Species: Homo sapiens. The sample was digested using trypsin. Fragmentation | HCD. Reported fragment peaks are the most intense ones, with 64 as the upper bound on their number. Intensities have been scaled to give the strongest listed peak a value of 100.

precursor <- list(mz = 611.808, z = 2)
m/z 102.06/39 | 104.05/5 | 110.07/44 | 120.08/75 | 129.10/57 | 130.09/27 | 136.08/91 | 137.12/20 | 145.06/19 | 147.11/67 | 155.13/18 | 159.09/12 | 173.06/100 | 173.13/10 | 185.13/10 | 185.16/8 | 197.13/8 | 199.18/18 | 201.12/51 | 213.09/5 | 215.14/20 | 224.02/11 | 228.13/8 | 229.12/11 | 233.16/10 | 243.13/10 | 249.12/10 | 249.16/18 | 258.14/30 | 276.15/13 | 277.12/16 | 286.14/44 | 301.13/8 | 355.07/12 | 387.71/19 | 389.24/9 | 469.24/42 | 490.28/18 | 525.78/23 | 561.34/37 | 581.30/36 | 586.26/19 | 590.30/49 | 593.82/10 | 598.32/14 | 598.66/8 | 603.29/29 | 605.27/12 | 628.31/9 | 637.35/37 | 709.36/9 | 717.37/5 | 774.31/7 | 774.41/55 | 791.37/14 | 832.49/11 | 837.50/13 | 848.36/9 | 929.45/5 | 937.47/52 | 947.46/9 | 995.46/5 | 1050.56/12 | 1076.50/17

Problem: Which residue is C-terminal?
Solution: Residue: lysine (K).

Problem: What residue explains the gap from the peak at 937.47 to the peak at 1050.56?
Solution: The interval measures 113.09 and matches leucine or isoleucine (L/I), residue mass 113.08.

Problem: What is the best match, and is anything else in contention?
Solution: (carb)-EIYHFTLEK
Estimated probability: 99%

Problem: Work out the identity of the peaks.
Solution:
- 173.06: b1
- 136.08: immonium Y
- 120.08: immonium F
- 147.11: y1
- 129.10: y1-H2O
- 774.41: y6
- 937.47: y7
- 110.07: immonium H
- 286.14: b2
- 469.24: y7++
- 102.06: immonium E
- 637.35: y5
- 258.14: a2
- 603.29: prec-NH3++
- 130.09: y1-NH3
- 525.78: y8++
- 215.14: internal TL
- 145.06: a1
- 586.26: b4
- 387.71: y6++
- 490.28: y4
- 1076.50: b8
- 276.15: y2
- 1050.56: y8
- 243.13: internal LE
- 249.12: internal FT
- 947.46: b7
- 389.24: y3
- 301.13: internal YH
- 197.13: internal TL-H2O
- 929.45: b7-H2O

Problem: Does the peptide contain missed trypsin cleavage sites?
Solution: It has none.

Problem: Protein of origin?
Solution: COP9 signalosome complex subunit 4 (COPS4, Q9BT78), residues 83 to 91.